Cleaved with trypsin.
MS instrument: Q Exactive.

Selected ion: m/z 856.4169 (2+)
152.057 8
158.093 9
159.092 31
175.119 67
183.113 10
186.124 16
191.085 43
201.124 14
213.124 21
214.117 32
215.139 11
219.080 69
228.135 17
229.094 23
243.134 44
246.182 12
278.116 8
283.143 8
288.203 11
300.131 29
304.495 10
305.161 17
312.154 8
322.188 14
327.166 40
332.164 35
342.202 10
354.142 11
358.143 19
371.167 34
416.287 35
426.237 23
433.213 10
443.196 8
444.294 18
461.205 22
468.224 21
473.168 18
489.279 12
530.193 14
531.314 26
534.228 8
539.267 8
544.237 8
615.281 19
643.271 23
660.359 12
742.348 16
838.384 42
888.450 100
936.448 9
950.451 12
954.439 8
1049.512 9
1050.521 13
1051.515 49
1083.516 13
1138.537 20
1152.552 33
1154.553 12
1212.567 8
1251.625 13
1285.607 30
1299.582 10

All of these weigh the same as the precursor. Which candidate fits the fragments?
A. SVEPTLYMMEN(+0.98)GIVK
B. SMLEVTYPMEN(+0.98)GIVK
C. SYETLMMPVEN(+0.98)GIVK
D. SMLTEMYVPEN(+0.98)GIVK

Result: B, SMLEVTYPMEN(+0.98)GIVK. Matches among the b and y ions: 4 for A, 11 for B, 4 for C and 7 for D.

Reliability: confident, 99%
What each peak is: 888.45 -> y8; 219.08 -> b2; 1051.52 -> y9; 191.09 -> a2; 416.29 -> y4; 332.16 -> b3; 1152.55 -> y10; 531.31 -> y5; 643.27 -> PMEN(+0.98)GI internal; 461.21 -> b4; 358.14 -> PME internal; 473.17 -> PMEN(+0.98) internal; 530.19 -> PMEN(+0.98)G internal; 1251.63 -> y11; 246.18 -> y2; 660.36 -> y6; 433.21 -> a4; 342.20 -> LEV internal; 443.20 -> b4-H2O